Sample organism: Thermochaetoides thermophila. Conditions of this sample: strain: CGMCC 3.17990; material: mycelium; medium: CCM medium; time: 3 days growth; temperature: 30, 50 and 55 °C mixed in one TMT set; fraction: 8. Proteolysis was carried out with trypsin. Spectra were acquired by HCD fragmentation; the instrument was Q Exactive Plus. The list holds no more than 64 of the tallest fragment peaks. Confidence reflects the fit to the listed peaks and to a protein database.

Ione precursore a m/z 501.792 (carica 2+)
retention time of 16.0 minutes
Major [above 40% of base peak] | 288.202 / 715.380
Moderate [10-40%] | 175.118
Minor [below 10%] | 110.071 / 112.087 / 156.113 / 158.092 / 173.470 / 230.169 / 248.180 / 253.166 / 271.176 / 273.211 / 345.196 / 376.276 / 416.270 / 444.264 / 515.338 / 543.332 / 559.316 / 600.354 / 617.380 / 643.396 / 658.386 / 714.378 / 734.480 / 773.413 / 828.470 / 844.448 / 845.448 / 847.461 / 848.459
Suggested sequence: [TMT6plex]-DVVGDLR, probability 99%
Modified residues: a TMT 6/10/11-plex tag on the N-terminus
Theoretical neutral mass: 1001.5708 Da
Matched intensity: 84%
Backbone bonds with an ion: 6 of 6
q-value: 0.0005
Taxon: Chaetomium thermophilum
Neutral mass: 1001.569 Da
Explained peaks: immonium R-17 (112.087); y1-17 (158.092); y1 (175.118); cleaved tag (230.169); y2-17 (271.176); y2 (288.202); b1 (345.196); a2 (416.270); b2 (444.264); a3 (515.338); b3 (543.332); y5 (559.316); b4 (600.354); y6 (658.386); b5 (715.380); b6 (828.470)